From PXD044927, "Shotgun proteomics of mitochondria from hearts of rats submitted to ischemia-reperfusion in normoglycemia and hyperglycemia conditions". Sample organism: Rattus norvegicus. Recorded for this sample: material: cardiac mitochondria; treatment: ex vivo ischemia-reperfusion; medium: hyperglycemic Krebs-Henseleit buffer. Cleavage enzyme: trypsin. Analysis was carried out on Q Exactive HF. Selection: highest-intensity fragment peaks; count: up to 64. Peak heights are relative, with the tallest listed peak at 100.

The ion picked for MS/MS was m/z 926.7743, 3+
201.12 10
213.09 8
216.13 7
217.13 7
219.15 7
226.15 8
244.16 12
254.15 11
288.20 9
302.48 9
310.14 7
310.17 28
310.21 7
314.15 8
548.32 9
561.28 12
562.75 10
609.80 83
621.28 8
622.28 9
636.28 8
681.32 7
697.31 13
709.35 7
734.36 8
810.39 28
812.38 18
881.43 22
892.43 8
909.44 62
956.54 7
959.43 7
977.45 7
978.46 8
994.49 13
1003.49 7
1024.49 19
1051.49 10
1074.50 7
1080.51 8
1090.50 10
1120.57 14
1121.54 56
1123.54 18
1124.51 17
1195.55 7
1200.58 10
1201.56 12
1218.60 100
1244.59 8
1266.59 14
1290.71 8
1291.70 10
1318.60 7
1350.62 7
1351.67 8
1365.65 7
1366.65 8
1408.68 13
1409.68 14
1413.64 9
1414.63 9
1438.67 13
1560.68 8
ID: FSKEEIDQM[Oxidation]FAAFPPDVTGNLDYK, 99%
PTMs: oxidation on M9
Chemical formula: C126H184N28O41S
Calculated monoisotopic mass: 2777.2894 Da
Bonds covered: 12 of 23
Observed mass: 2777.301 Da
Order not fixed by the main ion series: F1-E5, D7-Q8, D16-V17, G19-D22, Y23-K24
Fragment assignments: {"y11": 1218.60, "y11^2+": 609.80, "y10": 1121.54, "y7": 810.39, "y2": 310.17, "y9": 1024.49, "y10^2+": 561.28, "y11-17": 1201.56, "y11-18": 1200.58, "b9^2+": 562.75, "int VT": 201.12, "b12": 1413.64, "b6": 734.36, "b8 M+1": 978.46, "y8-17": 892.43, "b10^2+": 636.28, "int PD": 213.09, "b13": 1560.68, "y12 M+1": 1366.65, "b5": 621.28, "y6": 709.35, "y12": 1365.65, "b8": 977.45, "b8-18": 959.43, "int SK": 216.13, "int PPD": 310.14}